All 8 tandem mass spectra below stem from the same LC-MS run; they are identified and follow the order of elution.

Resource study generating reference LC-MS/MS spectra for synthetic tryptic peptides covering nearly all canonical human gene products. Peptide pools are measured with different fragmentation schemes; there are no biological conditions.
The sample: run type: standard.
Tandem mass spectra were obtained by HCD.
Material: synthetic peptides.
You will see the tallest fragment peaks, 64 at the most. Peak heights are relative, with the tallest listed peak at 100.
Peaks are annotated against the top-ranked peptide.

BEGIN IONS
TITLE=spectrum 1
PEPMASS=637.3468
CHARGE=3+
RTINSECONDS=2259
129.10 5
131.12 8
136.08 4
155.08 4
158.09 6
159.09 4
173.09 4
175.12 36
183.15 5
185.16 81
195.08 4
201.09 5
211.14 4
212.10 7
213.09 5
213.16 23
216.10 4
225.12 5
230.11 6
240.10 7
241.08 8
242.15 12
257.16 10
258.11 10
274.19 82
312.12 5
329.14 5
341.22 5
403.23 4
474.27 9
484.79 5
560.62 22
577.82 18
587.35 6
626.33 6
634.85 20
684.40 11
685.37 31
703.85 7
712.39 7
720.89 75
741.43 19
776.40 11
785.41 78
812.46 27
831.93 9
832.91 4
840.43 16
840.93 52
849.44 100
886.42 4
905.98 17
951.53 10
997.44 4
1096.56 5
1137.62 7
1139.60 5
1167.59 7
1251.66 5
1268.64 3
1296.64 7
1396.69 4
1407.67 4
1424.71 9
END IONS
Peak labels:
* 175.12 = y(1) +R
* 274.19 = y(2) +V
* 403.23 = y(3) +E
* 474.27 = y(4) +A
* 587.35 = y(5) +L
* 684.40 = y(6) +P
* 741.43 = y(7) +G
* 812.46 = y(8) +A
* 484.79 = y(9) 2+ +R
* 577.82 = y(10) 2+ +W
* 634.85 = y(11) 2+ +N
* 685.37 = y(12) 2+ +T
* 720.89 = y(13) 2+ +A
* 785.41 = y(14) 2+ +E
* 849.44 = y(15) 2+ +Q
* 905.98 = y(16) 2+ +L
* 213.16 = b(2) +VL
* 341.22 = b(3) +Q
* 158.09 = y(1)-NH3
* 257.16 = y(2)-NH3
* 951.53 = y(9)-NH3
* 1137.62 = y(10)-NH3
* 1251.66 = y(11)-NH3
* 626.33 = y(11)-NH3 2+
* 776.40 = y(14)-H2O 2+
* 840.43 = y(15)-H2O 2+
* 840.93 = y(15)-NH3 2+
* 185.16 = a(2)
* 155.08 = internal-GP
* 173.09 = internal-AT
* 183.15 = internal-PL-CO
* 201.09 = internal-EA
* 211.14 = internal-PL
* 216.10 = internal-TN
* 230.11 = internal-QE-CO
* 240.10 = internal-QE-H2O
* 242.15 = internal-LQ
* 258.11 = internal-QE
* 329.14 = internal-QEA
* 159.09 = immonium W
Sequences that fit:
#1 VLQEATNWRAGPLAEVR - very strong
Monoisotopic mass: 1909.0170 Da | Mass error: +0.8 ppm | Residues the ladder does not order: none

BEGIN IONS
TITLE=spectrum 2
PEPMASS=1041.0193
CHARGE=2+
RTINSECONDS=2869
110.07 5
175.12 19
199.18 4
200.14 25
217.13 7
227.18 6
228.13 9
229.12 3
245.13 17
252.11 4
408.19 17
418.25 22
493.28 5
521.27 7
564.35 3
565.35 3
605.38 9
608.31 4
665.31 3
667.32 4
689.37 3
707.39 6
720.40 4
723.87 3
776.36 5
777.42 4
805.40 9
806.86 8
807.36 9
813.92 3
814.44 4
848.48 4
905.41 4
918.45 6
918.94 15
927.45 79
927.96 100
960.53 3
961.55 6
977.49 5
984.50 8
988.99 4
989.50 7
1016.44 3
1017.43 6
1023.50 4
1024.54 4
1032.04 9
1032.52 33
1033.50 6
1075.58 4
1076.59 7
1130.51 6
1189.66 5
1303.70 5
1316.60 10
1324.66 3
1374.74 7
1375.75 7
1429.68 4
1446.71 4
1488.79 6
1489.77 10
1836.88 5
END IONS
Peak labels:
* 175.12 = y(1) +R
* 418.25 = y(3) +SR
* 776.36 = y(6) +NED
* 905.41 = y(7) +E
* 667.32 = y(11) 2+
* 1446.71 = y(12) +I
* 723.87 = y(12) 2+
* 805.40 = y(13) 2+ +Y
* 927.45 = y(15) 2+ +PF
* 228.13 = b(2) +NI
* 1016.44 = y(8)-H2O
* 1017.43 = y(8)-NH3
* 1130.51 = y(9)-NH3
* 1316.60 = y(11)-NH3
* 1429.68 = y(12)-NH3
* 1836.88 = y(15)-NH3
* 918.45 = y(15)-H2O 2+
* 918.94 = y(15)-NH3 2+
* 200.14 = a(2)
* 1032.52 = p-NH3 2+
* 217.13 = internal-PF-CO
* 245.13 = internal-PF
* 408.19 = internal-PFY
* 521.27 = internal-IPFY
* 608.31 = internal-PFYIS
* 927.96 = y(15) 2+ M+1
Sequences that fit:
#1 NIPFYISVLEENEDSRR - very strong
Monoisotopic mass: 2080.0225 Da | Mass error: +0.7 ppm | Residues the ladder does not order: N1-I2, P3-F4, S7-E10, N12-D14, S15-R16

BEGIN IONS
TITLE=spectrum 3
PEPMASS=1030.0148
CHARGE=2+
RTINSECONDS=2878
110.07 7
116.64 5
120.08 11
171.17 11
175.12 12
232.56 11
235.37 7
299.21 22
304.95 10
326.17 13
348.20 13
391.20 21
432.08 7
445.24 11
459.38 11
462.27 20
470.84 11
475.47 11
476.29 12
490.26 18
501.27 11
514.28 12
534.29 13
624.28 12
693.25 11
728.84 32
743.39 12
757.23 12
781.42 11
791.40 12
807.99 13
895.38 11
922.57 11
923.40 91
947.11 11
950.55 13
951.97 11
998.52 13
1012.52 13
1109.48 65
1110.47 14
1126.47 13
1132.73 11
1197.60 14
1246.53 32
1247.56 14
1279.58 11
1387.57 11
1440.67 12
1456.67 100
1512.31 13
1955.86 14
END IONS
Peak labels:
* 175.12 = y(1) +R
* 923.40 = y(7)
* 1109.48 = y(8) +W
* 1246.53 = y(9) +H
* 1456.67 = y(11) +PL
* 728.84 = y(11) 2+
* 951.97 = y(15) 2+
* 490.26 = b(5)
* 950.55 = b(9)
* 781.42 = b(14) 2+
* 462.27 = a(5)
* 348.20 = internal-PLH
* 391.20 = internal-GGIY
* 110.07 = immonium H
Sequences that fit:
#1 VGGIYLPLHWPAQEC[+57.0215]YR - very strong
Monoisotopic mass: 2058.0146 Da | Mass error: +0.2 ppm | Residues the ladder does not order: V1-G2, G3-Y5, P7-L8, P11-E14, C15-Y16

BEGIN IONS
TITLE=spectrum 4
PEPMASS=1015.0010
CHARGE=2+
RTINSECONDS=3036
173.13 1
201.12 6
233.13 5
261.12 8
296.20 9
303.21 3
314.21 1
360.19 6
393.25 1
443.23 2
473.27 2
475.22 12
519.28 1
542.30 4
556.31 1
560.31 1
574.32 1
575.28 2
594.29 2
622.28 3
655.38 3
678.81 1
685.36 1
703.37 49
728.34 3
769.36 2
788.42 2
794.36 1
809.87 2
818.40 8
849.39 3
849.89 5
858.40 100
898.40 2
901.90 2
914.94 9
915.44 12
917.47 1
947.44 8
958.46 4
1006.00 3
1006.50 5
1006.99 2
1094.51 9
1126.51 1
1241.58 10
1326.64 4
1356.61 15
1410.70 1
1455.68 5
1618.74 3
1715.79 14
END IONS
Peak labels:
* 303.21 = y(2) +RK
* 519.28 = y(4) +SE
* 703.37 = y(6) +PS
* 818.40 = y(7) +D
* 947.44 = y(8) +E
* 1094.51 = y(9) +F
* 1241.58 = y(10) +F
* 1356.61 = y(11) +D
* 678.81 = y(11) 2+
* 1455.68 = y(12) +V
* 728.34 = y(12) 2+
* 1618.74 = y(13) +Y
* 809.87 = y(13) 2+
* 1715.79 = y(14) +P
* 858.40 = y(14) 2+
* 914.94 = y(15) 2+ +I
* 958.46 = y(16) 2+ +S
* 201.12 = b(2) +IS
* 314.21 = b(3) +I
* 574.32 = b(5) +PY
* 788.42 = b(7) +VD
* 1326.64 = b(11)
* 685.36 = y(6)-H2O
* 849.39 = y(14)-H2O 2+
* 849.89 = y(14)-NH3 2+
* 296.20 = b(3)-H2O
* 393.25 = b(4)-H2O
* 556.31 = b(5)-H2O
* 655.38 = b(6)-H2O
* 917.47 = b(8)-H2O
* 173.13 = a(2)
* 1006.00 = p-H2O 2+
* 233.13 = internal-PY-CO
* 261.12 = internal-PY
* 360.19 = internal-PYV
* 473.27 = internal-IPYV
* 475.22 = internal-PYVD
* 622.28 = internal-PYVDF
* 769.36 = internal-PYVDFF
* 915.44 = y(15) 2+ M+1
* 1006.50 = p-H2O 2+ M+1
Sequences that fit:
#1 ISIPYVDFFEDPSSERK - very strong
Monoisotopic mass: 2027.9840 Da | Mass error: +1.7 ppm | Residues the ladder does not order: P12-S13, S14-E15, R16-K17

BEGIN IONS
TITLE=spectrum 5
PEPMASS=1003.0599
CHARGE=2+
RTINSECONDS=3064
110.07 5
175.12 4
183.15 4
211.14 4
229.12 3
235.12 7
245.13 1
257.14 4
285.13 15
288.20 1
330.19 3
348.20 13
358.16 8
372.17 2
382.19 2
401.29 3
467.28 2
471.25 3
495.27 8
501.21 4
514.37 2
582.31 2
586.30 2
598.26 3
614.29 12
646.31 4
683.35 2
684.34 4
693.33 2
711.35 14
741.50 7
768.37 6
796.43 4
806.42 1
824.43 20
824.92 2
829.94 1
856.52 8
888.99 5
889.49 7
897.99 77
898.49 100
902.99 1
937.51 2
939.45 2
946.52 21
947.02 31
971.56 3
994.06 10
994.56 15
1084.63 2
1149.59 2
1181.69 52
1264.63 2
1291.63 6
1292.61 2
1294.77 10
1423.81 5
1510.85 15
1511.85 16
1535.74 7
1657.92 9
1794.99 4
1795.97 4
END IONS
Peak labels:
* 175.12 = y(1) +R
* 288.20 = y(2) +L
* 401.29 = y(3) +L
* 514.37 = y(4) +I
* 741.50 = y(6) +QV
* 856.52 = y(7) +D
* 971.56 = y(8) +D
* 1084.63 = y(9) +L
* 1181.69 = y(10) +P
* 1294.77 = y(11) +L
* 1423.81 = y(12) +E
* 1510.85 = y(13) +S
* 1657.92 = y(14) +F
* 1794.99 = y(15) +H
* 897.99 = y(15) 2+
* 946.52 = y(16) 2+ +P
* 211.14 = b(2) +IP
* 348.20 = b(3) +H
* 495.27 = b(4) +F
* 582.31 = b(5) +S
* 711.35 = b(6) +E
* 824.43 = b(7) +L
* 1149.59 = b(10) +PLD
* 1264.63 = b(11) +D
* 888.99 = y(15)-H2O 2+
* 889.49 = y(15)-NH3 2+
* 937.51 = y(16)-H2O 2+
* 330.19 = b(3)-H2O
* 693.33 = b(6)-H2O
* 806.42 = b(7)-H2O
* 183.15 = a(2)
* 467.28 = a(4)
* 683.35 = a(6)
* 796.43 = a(7)
* 994.06 = p-H2O 2+
* 229.12 = internal-LD
* 235.12 = internal-PH
* 257.14 = internal-HF-CO
* 285.13 = internal-HF
* 372.17 = internal-HFS
* 382.19 = internal-PHF
* 501.21 = internal-HFSE
* 598.26 = internal-PHFSE
* 110.07 = immonium H
* 898.49 = y(15) 2+ M+1
* 947.02 = y(16) 2+ M+1
* 994.56 = p-H2O 2+ M+1
* 1511.85 = y(13) M+1
Sequences that fit:
#1 IPHFSELPLDDQVILLR - very strong
Monoisotopic mass: 2004.1044 Da | Mass error: +0.4 ppm | Residues the ladder does not order: Q12-V13

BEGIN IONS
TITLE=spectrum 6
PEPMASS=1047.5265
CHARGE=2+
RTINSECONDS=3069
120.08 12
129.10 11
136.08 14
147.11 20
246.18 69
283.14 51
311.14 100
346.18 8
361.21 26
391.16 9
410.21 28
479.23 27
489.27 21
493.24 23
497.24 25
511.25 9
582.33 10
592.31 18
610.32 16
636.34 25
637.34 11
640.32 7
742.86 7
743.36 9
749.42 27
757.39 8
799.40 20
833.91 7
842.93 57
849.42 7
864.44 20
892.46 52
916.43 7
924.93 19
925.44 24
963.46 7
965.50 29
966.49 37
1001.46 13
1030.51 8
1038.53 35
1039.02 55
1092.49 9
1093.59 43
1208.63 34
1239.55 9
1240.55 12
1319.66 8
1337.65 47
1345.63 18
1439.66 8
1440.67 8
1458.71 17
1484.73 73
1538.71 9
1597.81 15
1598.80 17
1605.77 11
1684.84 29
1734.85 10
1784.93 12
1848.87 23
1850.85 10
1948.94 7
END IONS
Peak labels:
* 147.11 = y(1) +K
* 246.18 = y(2) +V
* 361.21 = y(3) +D
* 489.27 = y(4) +Q
* 636.34 = y(5) +F
* 749.42 = y(6) +L
* 864.44 = y(7) +D
* 965.50 = y(8) +T
* 1093.59 = y(9) +K
* 1208.63 = y(10) +D
* 1337.65 = y(11) +E
* 1484.73 = y(12) +F
* 742.86 = y(12) 2+
* 1597.81 = y(13) +L
* 799.40 = y(13) 2+
* 1684.84 = y(14) +S
* 842.93 = y(14) 2+
* 892.46 = y(15) 2+ +V
* 311.14 = b(2) +YF
* 410.21 = b(3) +V
* 497.24 = b(4) +S
* 610.32 = b(5) +L
* 757.39 = b(6) +F
* 1001.46 = b(8) +ED
* 1345.63 = b(11) +KTD
* 1458.71 = b(12) +L
* 1605.77 = b(13) +F
* 1848.87 = b(15) +QD
* 924.93 = b(15) 2+
* 129.10 = y(1)-H2O
* 1319.66 = y(11)-H2O
* 833.91 = y(14)-H2O 2+
* 479.23 = b(4)-H2O
* 592.31 = b(5)-H2O
* 916.43 = b(15)-NH3 2+
* 283.14 = a(2)
* 582.33 = a(5)
* 1038.53 = p-H2O 2+
* 1039.02 = p-NH3 2+
* 120.08 = immonium F
* 136.08 = immonium Y
* 743.36 = y(12) 2+ M+1
* 925.44 = b(15) 2+ M+1
* 1598.80 = y(13) M+1
Sequences that fit:
#1 YFVSLFEDKTDLFQDVK - very strong
Monoisotopic mass: 2093.0357 Da | Mass error: +1.3 ppm | Residues the ladder does not order: Y1-F2

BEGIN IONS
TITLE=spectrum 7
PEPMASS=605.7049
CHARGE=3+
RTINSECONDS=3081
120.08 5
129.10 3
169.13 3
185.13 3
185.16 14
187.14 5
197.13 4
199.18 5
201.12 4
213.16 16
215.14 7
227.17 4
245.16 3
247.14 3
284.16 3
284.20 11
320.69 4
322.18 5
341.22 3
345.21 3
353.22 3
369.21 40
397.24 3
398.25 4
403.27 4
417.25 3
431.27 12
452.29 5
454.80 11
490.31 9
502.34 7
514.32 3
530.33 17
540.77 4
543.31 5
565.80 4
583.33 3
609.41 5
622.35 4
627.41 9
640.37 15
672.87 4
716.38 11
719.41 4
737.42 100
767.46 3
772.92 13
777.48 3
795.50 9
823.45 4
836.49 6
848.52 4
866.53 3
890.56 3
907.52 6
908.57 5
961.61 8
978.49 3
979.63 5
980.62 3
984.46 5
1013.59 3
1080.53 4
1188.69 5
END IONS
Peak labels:
* 345.21 = y(3) +PTK
* 543.31 = y(5) +PT
* 640.37 = y(6) +P
* 320.69 = y(6) 2+
* 737.42 = y(7) +P
* 369.21 = y(7) 2+
* 836.49 = y(8) +V
* 907.52 = y(9) +A
* 1188.69 = y(12) +PAL
* 213.16 = b(2) +IV
* 514.32 = b(5) +LTS
* 627.41 = b(6) +L
* 795.50 = b(8) +PA
* 908.57 = b(9) +L
* 979.63 = b(10) +A
* 129.10 = y(1)-H2O
* 622.35 = y(6)-H2O
* 719.41 = y(7)-H2O
* 777.48 = b(8)-H2O
* 890.56 = b(9)-H2O
* 961.61 = b(10)-H2O
* 185.16 = a(2)
* 169.13 = internal-VP-CO
* 185.13 = internal-AL
* 187.14 = internal-LT-CO
* 197.13 = internal-VP
* 201.12 = internal-SL
* 215.14 = internal-LT
* 284.20 = internal-LAV
* 353.22 = internal-PALA
* 452.29 = internal-PALAV
Sequences that fit:
#1 IVLTSLPALAVPPPTPTK - very strong
Monoisotopic mass: 1814.0917 Da | Mass error: +0.6 ppm | Residues the ladder does not order: I1-V2, L3-S5, P7-A8, P14-T15, P16-K18

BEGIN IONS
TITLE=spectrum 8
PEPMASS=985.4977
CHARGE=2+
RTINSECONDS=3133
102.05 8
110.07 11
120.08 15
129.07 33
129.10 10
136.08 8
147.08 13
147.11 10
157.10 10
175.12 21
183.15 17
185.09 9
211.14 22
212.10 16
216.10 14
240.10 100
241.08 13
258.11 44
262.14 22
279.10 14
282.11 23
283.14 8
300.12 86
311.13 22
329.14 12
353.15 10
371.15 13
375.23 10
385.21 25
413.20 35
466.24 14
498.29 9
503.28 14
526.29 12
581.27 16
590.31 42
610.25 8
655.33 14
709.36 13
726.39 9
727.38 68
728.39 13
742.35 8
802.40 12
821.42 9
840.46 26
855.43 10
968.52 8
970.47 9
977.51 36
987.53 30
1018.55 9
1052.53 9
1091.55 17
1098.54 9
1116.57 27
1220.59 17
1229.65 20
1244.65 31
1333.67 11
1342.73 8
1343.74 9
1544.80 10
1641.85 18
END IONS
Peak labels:
* 147.11 = y(1) +K
* 262.14 = y(2) +D
* 375.23 = y(3) +I
* 503.28 = y(4) +Q
* 590.31 = y(5) +S
* 727.38 = y(6) +H
* 840.46 = y(7) +L
* 987.53 = y(8) +F
* 1116.57 = y(9) +E
* 1229.65 = y(10) +L
* 1342.73 = y(11) +L
* 1544.80 = y(13) +SD
* 1641.85 = y(14) +P
* 821.42 = y(14) 2+
* 258.11 = b(2) +EQ
* 329.14 = b(3) +A
* 129.10 = y(1)-H2O
* 709.36 = y(6)-H2O
* 240.10 = b(2)-H2O
* 241.08 = b(2)-NH3
* 311.13 = b(3)-H2O
* 610.25 = b(6)-H2O
* 102.05 = a(1)
* 157.10 = internal-PS-CO
* 185.09 = internal-PS
* 216.10 = internal-SQ
* 282.11 = internal-PSD-H2O
* 300.12 = internal-PSD
* 413.20 = internal-PSDL
* 466.24 = internal-LHSQ
* 526.29 = internal-PSDLL
* 655.33 = internal-PSDLLE
* 110.07 = immonium H
* 120.08 = immonium F
* 1343.74 = y(11) M+1
Sequences that fit:
#1 EQAPSDLLEFLHSQIDK - very strong
Monoisotopic mass: 1968.9793 Da | Mass error: +0.8 ppm | Residues the ladder does not order: E1-Q2, S5-D6